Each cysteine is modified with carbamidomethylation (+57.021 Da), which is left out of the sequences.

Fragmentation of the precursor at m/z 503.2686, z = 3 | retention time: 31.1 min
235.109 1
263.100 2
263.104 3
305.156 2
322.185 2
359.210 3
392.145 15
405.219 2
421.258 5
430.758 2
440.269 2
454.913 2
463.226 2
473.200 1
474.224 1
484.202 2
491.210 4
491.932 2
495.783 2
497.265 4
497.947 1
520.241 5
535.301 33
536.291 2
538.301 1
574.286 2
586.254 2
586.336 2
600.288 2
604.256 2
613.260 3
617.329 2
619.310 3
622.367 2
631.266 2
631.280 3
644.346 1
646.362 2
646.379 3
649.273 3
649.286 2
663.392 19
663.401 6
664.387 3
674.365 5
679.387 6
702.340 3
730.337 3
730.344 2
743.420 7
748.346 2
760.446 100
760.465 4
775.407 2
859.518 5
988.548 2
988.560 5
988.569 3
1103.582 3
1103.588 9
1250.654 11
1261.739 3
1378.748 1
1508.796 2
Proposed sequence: EKFDEVPKNVFR (0.99)
Calculated mass: 1506.7831 Da
Mass error: +0.6 ppm
Cleavages seen: 10 of 11
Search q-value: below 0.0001
Observed mass: 1506.784 Da
Peak labels: y2 322.185, y3 421.258, y4 535.301, y5 663.392, y6 760.446, y7 859.518, y8 988.560, y9 1103.582, y10 1250.654, y11 1378.748, b3 405.219, b4 520.241, b5 649.286, b6 748.346, y2-NH3 305.156, y5-NH3 646.362, y6-NH3 743.420, b5-H2O 631.266, b6-H2O 730.344, precursor-H2O^3 497.265, int(FD-CO) 235.109, int(FD) 263.104, int(FDE) 392.145, int(FDEV) 491.210, int(PKNVF) 586.336

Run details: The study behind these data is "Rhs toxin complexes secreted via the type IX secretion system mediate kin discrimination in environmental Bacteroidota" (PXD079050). The sample was taken from Chryseobacterium nematophagum. Recorded for this sample: material: culture supernatant (secreted proteins); time: overnight culture; extract: TCA precipitation. Protein digestion was performed with trypsin. Spectra were acquired on timsTOF HT.